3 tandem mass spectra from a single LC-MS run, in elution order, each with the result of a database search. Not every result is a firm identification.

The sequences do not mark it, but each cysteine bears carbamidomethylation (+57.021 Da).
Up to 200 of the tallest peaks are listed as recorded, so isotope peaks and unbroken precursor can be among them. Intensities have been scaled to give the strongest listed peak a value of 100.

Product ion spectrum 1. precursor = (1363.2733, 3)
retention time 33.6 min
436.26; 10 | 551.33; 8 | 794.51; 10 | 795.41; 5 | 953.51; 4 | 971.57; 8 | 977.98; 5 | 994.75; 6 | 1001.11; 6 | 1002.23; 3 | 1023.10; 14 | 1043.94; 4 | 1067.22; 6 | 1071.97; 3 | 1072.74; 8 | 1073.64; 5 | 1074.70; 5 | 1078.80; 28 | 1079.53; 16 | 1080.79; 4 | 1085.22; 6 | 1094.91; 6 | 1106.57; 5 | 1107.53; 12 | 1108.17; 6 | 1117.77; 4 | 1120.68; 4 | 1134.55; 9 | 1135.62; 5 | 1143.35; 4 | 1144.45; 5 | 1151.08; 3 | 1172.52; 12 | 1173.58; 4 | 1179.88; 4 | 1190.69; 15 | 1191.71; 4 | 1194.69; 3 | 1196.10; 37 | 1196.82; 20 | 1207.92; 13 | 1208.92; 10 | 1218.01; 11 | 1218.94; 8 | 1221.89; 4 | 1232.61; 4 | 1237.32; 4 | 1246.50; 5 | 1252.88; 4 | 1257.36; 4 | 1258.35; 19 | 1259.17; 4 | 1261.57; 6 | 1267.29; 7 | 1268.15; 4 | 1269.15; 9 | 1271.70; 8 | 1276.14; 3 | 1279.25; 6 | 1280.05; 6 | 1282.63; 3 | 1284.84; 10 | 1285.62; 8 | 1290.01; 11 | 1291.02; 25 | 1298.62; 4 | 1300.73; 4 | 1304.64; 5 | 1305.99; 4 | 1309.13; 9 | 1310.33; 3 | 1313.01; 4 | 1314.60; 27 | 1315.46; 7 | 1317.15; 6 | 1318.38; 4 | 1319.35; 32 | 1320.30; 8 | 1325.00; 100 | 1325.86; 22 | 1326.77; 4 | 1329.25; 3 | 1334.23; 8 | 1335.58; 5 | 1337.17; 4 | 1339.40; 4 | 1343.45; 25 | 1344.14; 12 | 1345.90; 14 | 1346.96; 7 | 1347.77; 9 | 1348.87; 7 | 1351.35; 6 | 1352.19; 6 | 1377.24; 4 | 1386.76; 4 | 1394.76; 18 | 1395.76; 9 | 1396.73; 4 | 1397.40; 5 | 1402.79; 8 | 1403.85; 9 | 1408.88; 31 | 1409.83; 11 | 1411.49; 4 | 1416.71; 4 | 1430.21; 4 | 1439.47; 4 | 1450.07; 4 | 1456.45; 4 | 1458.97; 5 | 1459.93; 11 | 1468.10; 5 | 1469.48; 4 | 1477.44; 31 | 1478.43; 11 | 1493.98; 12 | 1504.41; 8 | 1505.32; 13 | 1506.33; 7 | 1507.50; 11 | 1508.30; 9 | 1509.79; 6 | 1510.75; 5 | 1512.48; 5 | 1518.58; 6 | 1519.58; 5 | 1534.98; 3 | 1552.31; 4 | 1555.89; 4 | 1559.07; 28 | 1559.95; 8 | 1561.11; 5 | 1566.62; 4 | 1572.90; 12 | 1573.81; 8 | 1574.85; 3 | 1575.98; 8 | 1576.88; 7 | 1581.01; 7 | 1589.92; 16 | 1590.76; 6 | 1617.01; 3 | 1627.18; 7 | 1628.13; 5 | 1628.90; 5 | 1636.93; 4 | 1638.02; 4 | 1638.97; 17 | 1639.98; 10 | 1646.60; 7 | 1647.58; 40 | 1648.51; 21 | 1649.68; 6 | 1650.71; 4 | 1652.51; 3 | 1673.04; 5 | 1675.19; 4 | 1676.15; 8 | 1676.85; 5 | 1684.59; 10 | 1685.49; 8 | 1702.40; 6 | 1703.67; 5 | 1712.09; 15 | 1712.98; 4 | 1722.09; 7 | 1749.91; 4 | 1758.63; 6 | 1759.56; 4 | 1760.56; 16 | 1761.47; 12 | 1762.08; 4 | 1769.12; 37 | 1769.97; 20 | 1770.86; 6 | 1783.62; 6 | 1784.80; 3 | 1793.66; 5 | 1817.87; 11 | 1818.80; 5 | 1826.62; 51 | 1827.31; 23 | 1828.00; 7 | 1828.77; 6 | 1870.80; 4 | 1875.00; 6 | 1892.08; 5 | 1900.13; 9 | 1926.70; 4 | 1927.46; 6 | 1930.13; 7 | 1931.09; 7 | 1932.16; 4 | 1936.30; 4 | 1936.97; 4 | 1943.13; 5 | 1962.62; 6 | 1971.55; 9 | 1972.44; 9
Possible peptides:
1. DGLTDAFNHYHMGITAENVAEQYDVTREDQDDFAAK via the M+1 peak - 0.60
2. DGLTDAFNHYHMGITAEN(deam)VAEQYDVTREDQDDFAAK - 0.25
3. DGLTDAFNHYHMGITAENVAEQ(deam)YDVTREDQDDFAAK - 0.10
Taxon: Eubacterium limosum | Measured neutral mass: 4086.798 Da (M+1 peak)
Matched peaks under the best match:
436.26  y4
551.33  y5
794.51  y7
795.41  y7 isotope
971.57  b9
1079.53  b20^2+
1107.53  y19^2+
1134.55  b10
1135.62  b10 isotope
1172.52  y20^2+ or y30^3+
1194.69  y10
1196.10  y31^3+
1207.92  y21^2+ or b22^2+
1218.01  b32^3+
1258.35  y22^2+
1271.70  b11
1290.01  b23^2+
1314.60  y23^2+ or b35^3+
1325.00  y35^3+
1343.45  y24^2+
1394.76  y12
1395.76  y12 isotope
1408.88  y25^2+
1477.44  y26^2+
1509.79  y13
1510.75  y13 isotope
1559.07  y27^2+
1589.92  b28^2+
1647.58  b29^2+
1684.59  y29^2+
1769.12  b31^2+
1826.62  b32^2+
1900.13  b33^2+

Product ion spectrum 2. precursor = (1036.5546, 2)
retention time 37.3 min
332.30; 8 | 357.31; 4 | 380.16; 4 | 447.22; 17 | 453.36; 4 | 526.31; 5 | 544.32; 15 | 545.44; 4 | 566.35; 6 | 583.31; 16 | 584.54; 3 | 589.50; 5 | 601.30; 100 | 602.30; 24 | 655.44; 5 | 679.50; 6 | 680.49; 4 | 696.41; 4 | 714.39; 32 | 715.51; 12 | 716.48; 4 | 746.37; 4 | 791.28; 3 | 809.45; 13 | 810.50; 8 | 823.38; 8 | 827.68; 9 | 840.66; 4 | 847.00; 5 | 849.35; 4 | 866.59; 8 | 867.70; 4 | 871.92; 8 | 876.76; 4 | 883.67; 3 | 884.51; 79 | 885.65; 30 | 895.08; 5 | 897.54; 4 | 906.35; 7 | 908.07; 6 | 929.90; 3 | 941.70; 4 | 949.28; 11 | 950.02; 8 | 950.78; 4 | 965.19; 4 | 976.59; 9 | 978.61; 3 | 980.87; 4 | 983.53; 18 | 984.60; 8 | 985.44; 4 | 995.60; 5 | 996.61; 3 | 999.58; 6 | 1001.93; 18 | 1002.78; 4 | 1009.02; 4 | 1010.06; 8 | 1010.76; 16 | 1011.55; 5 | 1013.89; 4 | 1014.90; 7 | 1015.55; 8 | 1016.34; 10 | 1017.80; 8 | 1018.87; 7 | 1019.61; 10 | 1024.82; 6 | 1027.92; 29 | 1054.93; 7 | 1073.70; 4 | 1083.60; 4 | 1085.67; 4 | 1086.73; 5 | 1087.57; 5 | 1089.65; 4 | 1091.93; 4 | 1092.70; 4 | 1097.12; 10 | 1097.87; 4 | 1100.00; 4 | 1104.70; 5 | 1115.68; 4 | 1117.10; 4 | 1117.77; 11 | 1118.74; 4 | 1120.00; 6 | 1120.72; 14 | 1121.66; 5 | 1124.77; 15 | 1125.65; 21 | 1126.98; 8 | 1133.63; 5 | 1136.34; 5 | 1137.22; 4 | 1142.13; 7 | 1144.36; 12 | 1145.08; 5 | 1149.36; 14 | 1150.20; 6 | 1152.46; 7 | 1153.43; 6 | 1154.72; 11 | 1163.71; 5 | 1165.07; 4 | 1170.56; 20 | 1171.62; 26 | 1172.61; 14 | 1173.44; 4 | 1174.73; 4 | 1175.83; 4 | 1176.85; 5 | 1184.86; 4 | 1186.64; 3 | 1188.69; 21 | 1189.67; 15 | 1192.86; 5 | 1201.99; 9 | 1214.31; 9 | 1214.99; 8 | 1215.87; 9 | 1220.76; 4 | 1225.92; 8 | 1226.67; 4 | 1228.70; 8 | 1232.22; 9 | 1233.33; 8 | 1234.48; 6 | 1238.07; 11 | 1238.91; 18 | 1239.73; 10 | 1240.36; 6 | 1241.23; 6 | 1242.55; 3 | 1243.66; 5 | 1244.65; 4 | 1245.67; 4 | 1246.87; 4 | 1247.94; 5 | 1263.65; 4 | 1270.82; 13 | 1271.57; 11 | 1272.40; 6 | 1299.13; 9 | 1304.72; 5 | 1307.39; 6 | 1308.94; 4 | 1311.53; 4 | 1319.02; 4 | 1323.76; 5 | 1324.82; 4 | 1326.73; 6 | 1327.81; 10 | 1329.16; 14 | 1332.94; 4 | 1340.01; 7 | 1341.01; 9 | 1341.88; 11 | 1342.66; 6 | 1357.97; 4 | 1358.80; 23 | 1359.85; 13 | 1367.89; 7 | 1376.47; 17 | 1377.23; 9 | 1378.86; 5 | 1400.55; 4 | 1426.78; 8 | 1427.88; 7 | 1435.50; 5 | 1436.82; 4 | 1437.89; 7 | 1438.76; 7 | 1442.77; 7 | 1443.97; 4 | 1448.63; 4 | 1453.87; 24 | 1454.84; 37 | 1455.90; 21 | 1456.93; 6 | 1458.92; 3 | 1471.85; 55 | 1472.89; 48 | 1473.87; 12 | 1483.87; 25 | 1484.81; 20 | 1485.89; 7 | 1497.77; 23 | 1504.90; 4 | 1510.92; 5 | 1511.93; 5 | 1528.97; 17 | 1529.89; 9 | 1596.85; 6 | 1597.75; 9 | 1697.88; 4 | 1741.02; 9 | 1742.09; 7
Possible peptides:
1. FNLTLGSNELVGLIGPN(deam)GAGK - 0.95
Explained intensity: 45% | Measured neutral mass: 2071.095 Da
Matched peaks:
332.30  y4
357.31  b3-H2O
447.22  y5
526.31  y6-H2O
544.32  y6
545.44  y6 isotope
583.31  y7-H2O
601.30  y7
602.30  y7 isotope
696.41  y8-H2O
714.39  y8
715.51  y8 isotope
809.45  y9-H2O
884.51  y10
885.65  y10 isotope
976.59  b9
983.53  y11
984.60  y11 isotope
1089.65  b10
1170.56  b11-H2O
1171.62  b11-NH3
1172.61  b11-NH3 isotope
1188.69  b11
1189.67  b11 isotope
1228.70  b12-NH3
1245.67  b12
1358.80  b13
1359.85  b13 isotope
1426.78  y15
1427.88  y15 isotope
1453.87  b14-H2O
1454.84  b14-NH3
1455.90  b14-NH3 isotope
1471.85  b14
1472.89  b14 isotope
1483.87  y16
1484.81  y16 isotope
1510.92  b15-H2O
1528.97  b15
1529.89  b15 isotope
1596.85  y17
1697.88  y18
1741.02  b17
1742.09  b17 isotope

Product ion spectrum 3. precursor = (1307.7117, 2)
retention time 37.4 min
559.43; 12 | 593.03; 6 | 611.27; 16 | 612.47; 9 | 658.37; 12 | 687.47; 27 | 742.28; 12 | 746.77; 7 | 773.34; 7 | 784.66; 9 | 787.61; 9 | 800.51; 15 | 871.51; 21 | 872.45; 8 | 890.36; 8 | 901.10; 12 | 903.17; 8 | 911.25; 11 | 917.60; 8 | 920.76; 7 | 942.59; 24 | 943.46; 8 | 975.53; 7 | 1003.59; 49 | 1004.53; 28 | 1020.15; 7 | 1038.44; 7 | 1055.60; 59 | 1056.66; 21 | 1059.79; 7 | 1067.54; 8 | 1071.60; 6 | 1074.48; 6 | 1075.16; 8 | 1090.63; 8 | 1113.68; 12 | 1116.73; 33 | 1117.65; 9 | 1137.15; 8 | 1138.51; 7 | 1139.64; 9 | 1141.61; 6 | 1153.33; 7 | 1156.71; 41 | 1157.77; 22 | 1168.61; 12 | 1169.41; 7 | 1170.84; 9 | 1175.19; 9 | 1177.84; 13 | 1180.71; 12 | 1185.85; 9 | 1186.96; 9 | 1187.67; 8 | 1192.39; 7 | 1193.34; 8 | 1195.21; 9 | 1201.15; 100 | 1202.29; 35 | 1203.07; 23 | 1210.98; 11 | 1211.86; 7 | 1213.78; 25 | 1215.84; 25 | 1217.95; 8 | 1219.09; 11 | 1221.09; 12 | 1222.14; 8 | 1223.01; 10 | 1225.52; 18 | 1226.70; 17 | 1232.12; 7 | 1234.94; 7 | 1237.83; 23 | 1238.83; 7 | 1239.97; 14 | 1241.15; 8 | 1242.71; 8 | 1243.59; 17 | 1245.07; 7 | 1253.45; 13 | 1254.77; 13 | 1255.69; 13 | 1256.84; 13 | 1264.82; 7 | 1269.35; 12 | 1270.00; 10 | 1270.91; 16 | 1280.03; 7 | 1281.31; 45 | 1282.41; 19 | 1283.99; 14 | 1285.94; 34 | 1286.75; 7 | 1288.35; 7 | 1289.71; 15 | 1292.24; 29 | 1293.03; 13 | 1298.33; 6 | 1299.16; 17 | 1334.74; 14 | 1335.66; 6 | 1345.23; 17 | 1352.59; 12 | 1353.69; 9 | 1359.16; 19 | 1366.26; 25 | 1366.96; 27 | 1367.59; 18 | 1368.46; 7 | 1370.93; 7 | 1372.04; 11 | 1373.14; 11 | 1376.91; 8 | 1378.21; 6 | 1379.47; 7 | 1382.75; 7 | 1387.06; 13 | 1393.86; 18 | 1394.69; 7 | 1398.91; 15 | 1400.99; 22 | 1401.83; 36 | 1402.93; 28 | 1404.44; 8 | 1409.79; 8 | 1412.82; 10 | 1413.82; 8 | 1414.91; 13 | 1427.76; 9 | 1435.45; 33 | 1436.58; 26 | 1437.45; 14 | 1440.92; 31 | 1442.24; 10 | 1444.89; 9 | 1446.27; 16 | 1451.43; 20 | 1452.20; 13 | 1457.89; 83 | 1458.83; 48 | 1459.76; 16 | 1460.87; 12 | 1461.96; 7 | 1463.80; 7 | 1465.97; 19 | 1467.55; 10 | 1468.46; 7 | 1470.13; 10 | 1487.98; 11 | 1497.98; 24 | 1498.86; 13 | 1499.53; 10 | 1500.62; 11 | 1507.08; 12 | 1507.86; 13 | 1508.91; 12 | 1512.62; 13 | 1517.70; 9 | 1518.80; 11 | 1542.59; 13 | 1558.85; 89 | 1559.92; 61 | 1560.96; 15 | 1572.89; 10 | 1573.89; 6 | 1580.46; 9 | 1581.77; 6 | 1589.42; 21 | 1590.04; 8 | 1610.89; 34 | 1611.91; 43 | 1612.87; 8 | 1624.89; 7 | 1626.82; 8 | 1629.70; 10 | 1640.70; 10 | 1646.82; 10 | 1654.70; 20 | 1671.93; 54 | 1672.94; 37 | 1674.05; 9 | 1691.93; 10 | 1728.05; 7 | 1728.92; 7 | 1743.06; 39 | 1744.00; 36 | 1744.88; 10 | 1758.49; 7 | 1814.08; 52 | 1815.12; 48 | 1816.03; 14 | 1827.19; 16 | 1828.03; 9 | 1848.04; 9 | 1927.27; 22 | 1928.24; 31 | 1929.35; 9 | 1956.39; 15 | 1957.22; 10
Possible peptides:
1. KAMLQDIAALTGGQVISEEVGLELK via the M+1 peak - 0.99
Explained intensity: 34% | Measured neutral mass: 2613.409 Da (M+1 peak)
Matched peaks:
559.43  y5
658.37  y6
687.47  b6
787.61  y7
800.51  b7
871.51  b8
872.45  b8 isotope
942.59  b9
943.46  b9 isotope
1003.59  y9
1004.53  y9 isotope
1055.60  b10
1056.66  b10 isotope
1116.73  y10
1117.65  y10 isotope
1139.64  b11-NH3
1156.71  b11
1157.77  b11 isotope
1213.78  b12
1215.84  y11
1242.71  a13
1298.33  p-H2O^2+
1382.75  y13-H2O
1457.89  y14
1458.83  y14 isotope
1558.85  y15
1559.92  y15 isotope
1610.89  b16
1671.93  y16
1672.94  y16 isotope
1743.06  y17
1744.00  y17 isotope
1814.08  y18
1815.12  y18 isotope
1927.27  y19
1928.24  y19 isotope

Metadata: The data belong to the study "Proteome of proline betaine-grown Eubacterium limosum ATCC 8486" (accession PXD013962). The sample originates from Eubacterium limosum. Recorded for this sample: strain: ATCC 8486; material: cells; medium: defined medium with 50 mM proline betaine; treatment: growth substrate proline betaine. Enzyme: trypsin. Data acquired on Orbitrap Fusion. Fragment m/z values are accurate only to about 0.5.